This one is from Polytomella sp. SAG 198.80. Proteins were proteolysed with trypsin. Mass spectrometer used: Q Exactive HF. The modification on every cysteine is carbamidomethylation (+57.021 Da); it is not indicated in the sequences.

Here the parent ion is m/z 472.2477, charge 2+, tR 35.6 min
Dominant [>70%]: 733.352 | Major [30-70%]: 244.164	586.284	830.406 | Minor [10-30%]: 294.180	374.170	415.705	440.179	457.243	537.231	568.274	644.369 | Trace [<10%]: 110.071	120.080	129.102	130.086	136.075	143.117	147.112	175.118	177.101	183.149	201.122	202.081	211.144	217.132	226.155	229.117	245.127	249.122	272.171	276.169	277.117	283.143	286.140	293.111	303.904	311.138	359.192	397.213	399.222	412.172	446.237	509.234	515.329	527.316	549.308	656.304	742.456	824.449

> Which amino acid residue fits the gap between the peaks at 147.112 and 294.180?
A gap of 147.068 fits phenylalanine (F), residue mass 147.068.

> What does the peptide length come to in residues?
7 amino acid residues.

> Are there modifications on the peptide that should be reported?
Nope.

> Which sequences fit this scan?
- LPFEYFK: 99%

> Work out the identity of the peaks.
ion	m/z
imm(F)	120.080
y1-H2O	129.102
y1-NH3	130.086
imm(Y)	136.075
y1	147.112
a2	183.149
b2	211.144
internal PF-CO	217.132
internal PF	245.127
internal FE-CO	249.122
y2-H2O	276.169
internal FE	277.117
internal YF-CO	283.143
internal EY	293.111
y2	294.180
internal YF	311.138
internal PFE	374.170
y6^2+	415.705
internal FEY	440.179
y3	457.243
internal PFEY	537.231
y4-H2O	568.274
y4	586.284
y5	733.352
y6	830.406